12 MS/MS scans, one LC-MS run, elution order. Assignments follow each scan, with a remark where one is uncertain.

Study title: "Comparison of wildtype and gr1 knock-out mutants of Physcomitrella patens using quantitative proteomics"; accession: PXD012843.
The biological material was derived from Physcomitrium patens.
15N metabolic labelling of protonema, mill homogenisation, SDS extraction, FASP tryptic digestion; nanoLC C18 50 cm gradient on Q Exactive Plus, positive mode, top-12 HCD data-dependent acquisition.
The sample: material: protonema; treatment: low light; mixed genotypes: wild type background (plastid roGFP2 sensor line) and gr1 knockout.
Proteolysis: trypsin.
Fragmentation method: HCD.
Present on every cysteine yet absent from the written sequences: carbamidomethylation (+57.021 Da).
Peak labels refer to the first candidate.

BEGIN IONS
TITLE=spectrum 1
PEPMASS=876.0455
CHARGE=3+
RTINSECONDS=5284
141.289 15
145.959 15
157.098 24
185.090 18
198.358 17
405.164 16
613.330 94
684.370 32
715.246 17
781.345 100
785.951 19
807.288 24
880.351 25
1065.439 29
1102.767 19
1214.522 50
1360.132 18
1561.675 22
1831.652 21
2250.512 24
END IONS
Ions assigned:
613.330 y7
684.370 y8
1214.522 y14
1561.675 y17
781.345 y17²⁺
880.351 b10
1065.439 b13
157.098 int PS-CO
185.090 int PS
Top candidate: M[Oxidation]YQGGAGGAAGGAPSYGGDDDAAPSGAGPK (tentative)

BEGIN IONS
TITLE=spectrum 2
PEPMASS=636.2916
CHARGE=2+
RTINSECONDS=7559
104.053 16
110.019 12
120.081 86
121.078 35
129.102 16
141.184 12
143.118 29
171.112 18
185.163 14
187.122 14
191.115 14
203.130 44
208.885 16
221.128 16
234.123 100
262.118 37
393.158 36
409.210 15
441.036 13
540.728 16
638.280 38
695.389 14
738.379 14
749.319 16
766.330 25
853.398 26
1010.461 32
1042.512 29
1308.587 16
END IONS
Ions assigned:
409.210 y3
638.280 y6
766.330 y7
1010.461 y9
262.118 b2
393.158 b3
129.102 y1-H2O
749.319 y7-NH3
234.123 a2
104.053 imm(M)
120.081 imm(F)
Top candidate: NFMIQGGDFDK (confident)
Organism: Physcomitrium patens

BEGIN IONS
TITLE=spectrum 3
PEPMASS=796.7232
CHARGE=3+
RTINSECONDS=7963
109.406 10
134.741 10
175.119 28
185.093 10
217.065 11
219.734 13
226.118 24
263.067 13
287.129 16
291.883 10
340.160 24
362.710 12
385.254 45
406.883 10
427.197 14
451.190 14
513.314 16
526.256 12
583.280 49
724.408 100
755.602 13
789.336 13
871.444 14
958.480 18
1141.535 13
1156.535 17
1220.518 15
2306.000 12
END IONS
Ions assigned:
175.119 y1
385.254 y3
513.314 y4
724.408 y6
362.710 y6²⁺
871.444 y7
958.480 y8
1220.518 y10
1156.535 y10-CH4SO
185.093 int SP
226.118 int PQ
263.067 int DM[Oxidation]
340.160 int PQN
Top candidate: ETSPQNSVVIIDM[Oxidation]SM[Oxidation]PNQPLR (fairly confident)

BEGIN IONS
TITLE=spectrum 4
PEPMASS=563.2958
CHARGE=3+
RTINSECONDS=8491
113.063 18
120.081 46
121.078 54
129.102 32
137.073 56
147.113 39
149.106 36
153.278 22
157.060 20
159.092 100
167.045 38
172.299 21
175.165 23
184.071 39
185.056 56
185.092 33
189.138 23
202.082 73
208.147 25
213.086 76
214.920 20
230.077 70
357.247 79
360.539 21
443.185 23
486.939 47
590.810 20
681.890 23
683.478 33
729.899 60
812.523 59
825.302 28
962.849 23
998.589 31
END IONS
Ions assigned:
147.113 y1
357.247 y3
683.478 y6
812.523 y7
998.589 y8
729.899 y12²⁺
230.077 b2
129.102 y1-H2O
202.082 a2
185.092 int DP-CO
213.086 int DP
120.081 imm(F)
159.092 imm(W)
Top candidate: NDPDFTWEVVKPLK (fairly confident)

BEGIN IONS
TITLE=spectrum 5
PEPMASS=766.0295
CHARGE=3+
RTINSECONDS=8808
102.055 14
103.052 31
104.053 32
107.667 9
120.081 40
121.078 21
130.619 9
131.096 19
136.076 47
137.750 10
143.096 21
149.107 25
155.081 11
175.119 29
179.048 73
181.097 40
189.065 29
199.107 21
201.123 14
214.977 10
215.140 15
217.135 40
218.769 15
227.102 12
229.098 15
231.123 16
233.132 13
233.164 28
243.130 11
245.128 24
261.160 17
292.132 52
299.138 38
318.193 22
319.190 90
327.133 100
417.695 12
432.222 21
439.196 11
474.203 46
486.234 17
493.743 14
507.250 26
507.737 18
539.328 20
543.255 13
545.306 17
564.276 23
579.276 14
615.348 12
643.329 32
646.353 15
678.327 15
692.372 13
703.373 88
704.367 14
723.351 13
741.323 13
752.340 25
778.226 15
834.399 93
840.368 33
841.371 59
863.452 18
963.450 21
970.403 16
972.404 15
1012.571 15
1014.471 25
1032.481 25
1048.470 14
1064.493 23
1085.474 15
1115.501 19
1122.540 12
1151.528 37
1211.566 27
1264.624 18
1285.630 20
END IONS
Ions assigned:
175.119 y1
432.222 y3
545.306 y4
646.353 y5
703.373 y6
834.399 y7
963.450 y8
1064.493 y9
1151.528 y10
1264.624 y11
229.098 b2
486.234 b5
543.255 b6
1032.481 b10
723.351 y13-NH3²⁺
1014.471 b10-H2O
102.055 imm(E)
104.053 imm(M)
136.076 imm(Y)
Top candidate: MPSAVGYQPTLSTEMGTLQER (fairly confident)
Organism: Physcomitrium patens

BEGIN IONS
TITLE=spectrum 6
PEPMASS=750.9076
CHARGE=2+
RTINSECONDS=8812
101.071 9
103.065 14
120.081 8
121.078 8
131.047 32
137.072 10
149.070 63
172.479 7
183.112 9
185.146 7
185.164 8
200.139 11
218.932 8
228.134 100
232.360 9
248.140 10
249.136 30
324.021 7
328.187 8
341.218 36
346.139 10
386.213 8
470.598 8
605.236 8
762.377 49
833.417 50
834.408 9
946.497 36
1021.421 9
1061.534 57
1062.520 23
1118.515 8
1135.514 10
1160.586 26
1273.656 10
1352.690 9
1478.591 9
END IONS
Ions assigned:
762.377 y7
833.417 y8
946.497 y9
1061.534 y10
1160.586 y11
1273.656 y12
228.134 b2
341.218 b3
200.139 a2
328.187 int LVD
Top candidate: LNLVDLAGSENISR (fairly confident)

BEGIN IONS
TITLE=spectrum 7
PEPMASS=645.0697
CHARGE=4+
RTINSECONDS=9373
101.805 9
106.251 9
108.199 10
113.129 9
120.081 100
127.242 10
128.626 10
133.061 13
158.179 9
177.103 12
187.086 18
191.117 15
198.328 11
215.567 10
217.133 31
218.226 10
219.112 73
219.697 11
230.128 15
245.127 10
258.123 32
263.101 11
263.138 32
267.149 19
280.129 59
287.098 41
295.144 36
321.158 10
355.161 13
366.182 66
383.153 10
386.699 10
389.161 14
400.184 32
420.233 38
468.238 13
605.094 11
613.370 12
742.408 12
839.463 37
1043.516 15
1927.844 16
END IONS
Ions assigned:
613.370 y5
742.408 y6
839.463 y7
420.233 y7²⁺
258.123 b2
389.161 b3
230.128 a2
120.081 imm(F)
Top candidate: AWMAAQDQPHENLVFPEEVLPR (tentative)

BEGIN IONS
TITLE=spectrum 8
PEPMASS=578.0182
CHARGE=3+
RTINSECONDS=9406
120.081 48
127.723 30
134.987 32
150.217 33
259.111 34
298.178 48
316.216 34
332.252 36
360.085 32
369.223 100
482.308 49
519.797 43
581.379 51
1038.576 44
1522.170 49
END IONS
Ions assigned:
369.223 y3
482.308 y4
581.379 y5
1038.576 b10
519.797 b10²⁺
Top candidate: EGSLKPLAIELVLPPR (fairly confident)
Organism: Physcomitrium patens

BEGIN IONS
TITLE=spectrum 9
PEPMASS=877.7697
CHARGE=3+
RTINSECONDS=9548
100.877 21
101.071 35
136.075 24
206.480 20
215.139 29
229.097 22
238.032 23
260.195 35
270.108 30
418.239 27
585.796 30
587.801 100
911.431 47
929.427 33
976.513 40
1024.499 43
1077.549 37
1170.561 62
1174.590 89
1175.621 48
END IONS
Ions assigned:
260.195 y2
976.513 y8
1077.549 y9
1174.590 y10
587.801 y10²⁺
929.427 b8
1170.561 b10
585.796 b10²⁺
911.431 b8-H2O
1024.499 b9-H2O
215.139 a2
101.071 imm(Q)
136.075 imm(Y)
Top candidate: ELSGIHYELQATDPTEMDLEVIK (fairly confident)
Organism: Physcomitrium patens

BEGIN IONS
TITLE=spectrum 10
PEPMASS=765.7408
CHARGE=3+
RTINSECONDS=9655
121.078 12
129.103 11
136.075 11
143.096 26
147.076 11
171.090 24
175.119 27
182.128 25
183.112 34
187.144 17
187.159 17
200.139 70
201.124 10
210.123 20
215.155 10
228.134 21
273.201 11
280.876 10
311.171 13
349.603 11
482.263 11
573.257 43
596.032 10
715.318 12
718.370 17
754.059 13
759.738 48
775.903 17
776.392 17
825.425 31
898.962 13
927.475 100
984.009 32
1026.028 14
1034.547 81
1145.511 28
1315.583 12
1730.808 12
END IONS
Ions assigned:
175.119 y1
718.370 y11²⁺
775.903 y12²⁺
825.425 y13²⁺
898.962 y14²⁺
927.475 y15²⁺
984.009 y16²⁺
1034.547 y17²⁺
228.134 b2
1026.028 y17-NH3²⁺
210.123 b2-H2O
311.171 b3-H2O
482.263 b5-NH3
200.139 a2
759.738 p-H2O³⁺
183.112 int VT-H2O
201.124 int VT
136.075 imm(Y)
Top candidate: QVTLGFVDLLRDDYIEKDR (fairly confident)
Organism: Physcomitrium patens

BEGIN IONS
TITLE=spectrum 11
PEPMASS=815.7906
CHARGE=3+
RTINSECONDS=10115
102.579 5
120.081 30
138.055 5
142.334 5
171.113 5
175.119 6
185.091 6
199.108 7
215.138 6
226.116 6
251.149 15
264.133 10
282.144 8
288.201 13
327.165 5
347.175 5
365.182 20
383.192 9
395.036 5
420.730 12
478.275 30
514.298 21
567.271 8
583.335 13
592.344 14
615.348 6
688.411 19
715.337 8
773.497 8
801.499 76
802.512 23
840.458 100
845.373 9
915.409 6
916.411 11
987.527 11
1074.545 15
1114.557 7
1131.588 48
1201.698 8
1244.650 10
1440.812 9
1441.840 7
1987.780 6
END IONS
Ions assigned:
175.119 y1
288.201 y2
514.298 y4
615.348 y5
840.458 y7
420.730 y7²⁺
987.527 y8
1074.545 y9
1131.588 y10
1244.650 y11
251.149 b2
478.275 b4
688.411 b6
801.499 b7
1201.698 b11
1114.557 y10-NH3
592.344 b11-H2O²⁺
1440.812 b14-H2O
171.113 int IG
199.108 int PT
215.138 int TI
327.165 int PQT
120.081 imm(F)
Top candidate: HLNLPILPTTTIGSFPQTPELR (confident)
Organism: Physcomitrium patens

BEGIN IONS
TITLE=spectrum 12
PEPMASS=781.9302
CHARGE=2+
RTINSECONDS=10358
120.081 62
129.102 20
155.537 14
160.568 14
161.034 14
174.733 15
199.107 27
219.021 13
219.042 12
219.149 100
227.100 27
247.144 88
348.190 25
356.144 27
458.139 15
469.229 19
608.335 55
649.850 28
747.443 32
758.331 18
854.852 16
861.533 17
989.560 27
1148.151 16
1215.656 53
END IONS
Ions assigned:
747.443 y7
989.560 y9
1215.656 y11
608.335 y11²⁺
247.144 b2
348.190 b3
129.102 y1-H2O
649.850 y12-H2O²⁺
219.149 a2
199.107 int TP
227.100 int PE
356.144 int PEE
469.229 int PEEI
120.081 imm(F)
Top candidate: VFTPEEISAMVLVK (fairly confident)
Organism: Physcomitrium patens